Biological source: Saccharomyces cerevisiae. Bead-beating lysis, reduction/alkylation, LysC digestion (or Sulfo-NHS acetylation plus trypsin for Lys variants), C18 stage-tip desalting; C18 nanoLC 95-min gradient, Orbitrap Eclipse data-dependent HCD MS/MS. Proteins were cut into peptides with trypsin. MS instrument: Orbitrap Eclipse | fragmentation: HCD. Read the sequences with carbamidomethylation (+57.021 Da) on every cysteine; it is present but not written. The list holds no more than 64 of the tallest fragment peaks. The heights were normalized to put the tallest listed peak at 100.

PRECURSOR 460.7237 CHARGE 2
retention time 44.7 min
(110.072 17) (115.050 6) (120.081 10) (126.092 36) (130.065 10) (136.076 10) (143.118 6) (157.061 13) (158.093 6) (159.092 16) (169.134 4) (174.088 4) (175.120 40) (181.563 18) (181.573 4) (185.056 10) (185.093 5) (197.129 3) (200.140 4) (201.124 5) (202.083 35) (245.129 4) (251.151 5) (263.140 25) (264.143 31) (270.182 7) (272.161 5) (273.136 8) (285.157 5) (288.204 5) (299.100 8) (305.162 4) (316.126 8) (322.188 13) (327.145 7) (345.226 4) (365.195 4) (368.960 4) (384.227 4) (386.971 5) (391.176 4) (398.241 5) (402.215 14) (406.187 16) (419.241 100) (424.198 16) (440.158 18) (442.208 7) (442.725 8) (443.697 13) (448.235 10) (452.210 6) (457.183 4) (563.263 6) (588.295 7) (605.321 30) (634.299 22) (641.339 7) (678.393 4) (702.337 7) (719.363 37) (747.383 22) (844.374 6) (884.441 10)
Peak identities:
175.12 → y1
322.19 → y2
419.24 → y3
605.32 → y4
719.36 → y5
202.08 → b2
316.13 → b3
158.09 → y1-17
305.16 → y2-17
402.22 → y3-17
588.30 → y4-17
702.34 → y5-17
185.06 → b2-17
299.10 → b3-17
174.09 → a2
452.21 → p-17(2+)
245.13 → int(PF)
120.08 → immonium F
159.09 → immonium W
Interpretation: SNNWPFR (prob. 0.99)
Intensity explained: 45%
Protein match: Superkiller protein 3 (SKI3, P17883)
Species: Saccharomyces cerevisiae
Observed mass: 919.433 Da
Residues the ladder does not order: S1-N2